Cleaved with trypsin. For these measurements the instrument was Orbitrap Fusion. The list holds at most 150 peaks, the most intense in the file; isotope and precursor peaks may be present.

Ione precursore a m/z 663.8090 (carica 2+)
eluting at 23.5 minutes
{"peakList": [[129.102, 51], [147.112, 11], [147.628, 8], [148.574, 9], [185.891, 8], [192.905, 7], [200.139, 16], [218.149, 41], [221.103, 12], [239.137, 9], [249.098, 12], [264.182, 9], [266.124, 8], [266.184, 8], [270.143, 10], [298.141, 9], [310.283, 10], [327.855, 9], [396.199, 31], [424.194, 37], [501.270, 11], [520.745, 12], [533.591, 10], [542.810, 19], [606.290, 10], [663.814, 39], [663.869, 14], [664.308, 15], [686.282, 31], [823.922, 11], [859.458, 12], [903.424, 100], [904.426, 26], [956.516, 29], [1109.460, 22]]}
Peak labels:
y(1) +K 147.112
y(2) +A 218.149
y(5) +C[Carbamidomethyl]ID 606.290
y(8) +PAE 903.424
y(9)++ +H 520.745
b(4) 424.194
b(10) 1109.460
y(1)-H2O 129.102
y(2)-H2O 200.139
a(4) 396.199
int QH 266.124
int PAE 298.141
int PAEC[Carbamidomethyl]ID 686.282
y(8) isotope 904.426
Possible identities:
* SAQHPAEC[Carbamidomethyl]IDAK (confidence 0.90)
Calculated mass: 1325.6034 Da | Mass error: +0.0 ppm | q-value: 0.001 | Observed mass: 1325.603 Da | Order taken from the database: S1-Q3, P5-E7, C8-D10